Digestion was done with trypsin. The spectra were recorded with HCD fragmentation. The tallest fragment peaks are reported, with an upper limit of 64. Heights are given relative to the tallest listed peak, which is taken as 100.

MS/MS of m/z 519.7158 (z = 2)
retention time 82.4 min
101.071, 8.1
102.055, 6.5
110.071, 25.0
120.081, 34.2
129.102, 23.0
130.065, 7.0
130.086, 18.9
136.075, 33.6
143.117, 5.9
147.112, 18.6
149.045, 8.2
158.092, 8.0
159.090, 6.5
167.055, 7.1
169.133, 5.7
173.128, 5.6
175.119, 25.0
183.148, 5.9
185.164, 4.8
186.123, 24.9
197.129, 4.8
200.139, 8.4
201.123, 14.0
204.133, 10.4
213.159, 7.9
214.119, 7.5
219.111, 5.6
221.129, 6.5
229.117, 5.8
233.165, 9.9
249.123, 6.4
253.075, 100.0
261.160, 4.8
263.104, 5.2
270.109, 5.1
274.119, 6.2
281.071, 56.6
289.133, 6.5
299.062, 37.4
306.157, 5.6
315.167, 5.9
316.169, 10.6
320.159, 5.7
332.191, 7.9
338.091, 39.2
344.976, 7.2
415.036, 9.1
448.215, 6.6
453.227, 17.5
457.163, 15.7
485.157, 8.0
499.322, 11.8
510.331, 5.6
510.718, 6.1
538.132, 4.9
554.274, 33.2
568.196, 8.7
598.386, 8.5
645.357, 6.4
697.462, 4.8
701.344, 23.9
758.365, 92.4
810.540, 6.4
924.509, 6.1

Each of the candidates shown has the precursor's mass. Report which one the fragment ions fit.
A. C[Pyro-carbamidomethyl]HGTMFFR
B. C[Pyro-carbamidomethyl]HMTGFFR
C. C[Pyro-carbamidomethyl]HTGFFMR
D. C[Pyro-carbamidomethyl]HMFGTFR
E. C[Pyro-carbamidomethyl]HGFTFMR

E fits best. Matched b and y ions by option: 6 for A, 4 for B, 6 for C, 4 for D and 10 for E.

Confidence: fairly confident
What each peak is: 110.07 = H immonium, 120.08 = F immonium, 158.09 = y1-NH3, 175.12 = y1, 221.13 = internal FT-CO, 249.12 = internal FT, 253.08 = a2, 281.07 = b2, 289.13 = y2-NH3, 306.16 = y2, 338.09 = b3, 448.22 = y7(2+), 453.23 = y3, 457.16 = a4, 485.16 = b4, 510.72 = parent-H2O(2+), 554.27 = y4, 568.20 = b5-H2O, 701.34 = y5, 758.37 = y6